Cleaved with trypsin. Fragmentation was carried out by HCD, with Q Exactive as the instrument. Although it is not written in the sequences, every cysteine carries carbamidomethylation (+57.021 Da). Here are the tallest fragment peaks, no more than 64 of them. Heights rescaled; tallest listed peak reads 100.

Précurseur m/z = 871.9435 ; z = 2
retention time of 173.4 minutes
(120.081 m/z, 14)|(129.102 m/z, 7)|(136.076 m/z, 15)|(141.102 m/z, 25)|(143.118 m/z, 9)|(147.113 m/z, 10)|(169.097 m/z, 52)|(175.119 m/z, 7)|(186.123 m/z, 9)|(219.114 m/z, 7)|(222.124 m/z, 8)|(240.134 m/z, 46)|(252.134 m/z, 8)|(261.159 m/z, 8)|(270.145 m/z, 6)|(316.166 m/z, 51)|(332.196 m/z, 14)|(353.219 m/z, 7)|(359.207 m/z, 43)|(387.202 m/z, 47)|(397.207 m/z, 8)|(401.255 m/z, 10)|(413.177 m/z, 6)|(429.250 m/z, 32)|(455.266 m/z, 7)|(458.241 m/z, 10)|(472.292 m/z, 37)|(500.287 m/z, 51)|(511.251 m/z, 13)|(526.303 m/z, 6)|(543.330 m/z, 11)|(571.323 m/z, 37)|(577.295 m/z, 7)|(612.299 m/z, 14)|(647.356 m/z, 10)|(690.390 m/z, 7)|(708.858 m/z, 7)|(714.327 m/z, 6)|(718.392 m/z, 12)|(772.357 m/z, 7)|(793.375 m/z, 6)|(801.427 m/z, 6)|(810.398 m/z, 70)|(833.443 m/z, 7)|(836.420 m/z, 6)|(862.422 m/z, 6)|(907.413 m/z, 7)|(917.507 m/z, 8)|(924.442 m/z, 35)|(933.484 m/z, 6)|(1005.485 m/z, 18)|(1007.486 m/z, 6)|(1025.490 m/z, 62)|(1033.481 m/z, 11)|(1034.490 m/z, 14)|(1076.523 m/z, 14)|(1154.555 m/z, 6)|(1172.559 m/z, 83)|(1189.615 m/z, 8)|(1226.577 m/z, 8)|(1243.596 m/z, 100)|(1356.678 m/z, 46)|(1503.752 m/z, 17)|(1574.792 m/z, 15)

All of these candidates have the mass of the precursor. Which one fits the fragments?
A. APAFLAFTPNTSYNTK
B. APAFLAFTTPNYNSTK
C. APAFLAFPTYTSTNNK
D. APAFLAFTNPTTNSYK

Answer: D
b and y ions that find a matching peak: 16 for A, 16 for B, 15 for C and 20 for D.

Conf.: very strong
Peak identities: 120.081 (F immonium), 129.102 (y1-H2O), 136.076 (Y immonium), 141.102 (a2), 147.113 (y1), 169.097 (b2), 219.114 (internal-AF), 222.124 (b3-H2O), 240.134 (b3), 261.159 (internal-FL), 316.166 (internal-PAF), 332.196 (internal-AFL), 359.207 (a4), 387.202 (b4), 397.207 (y3), 429.250 (internal-PAFL), 472.292 (a5), 500.287 (b5), 511.251 (y4), 543.330 (a6), 571.323 (b6), 612.299 (y5), 647.356 (internal-PAFLAF), 718.392 (b7), 793.375 (y7-NH3), 801.427 (b8-H2O), 810.398 (y7), 836.420 (y15++), 907.413 (y8-NH3), 924.442 (y8), 933.484 (b9), 1007.486 (y9-H2O), 1025.490 (y9), 1154.555 (y10-H2O), 1172.559 (y10), 1226.577 (y11-NH3), 1243.596 (y11), 1356.678 (y12), 1503.752 (y13), 1574.792 (y14)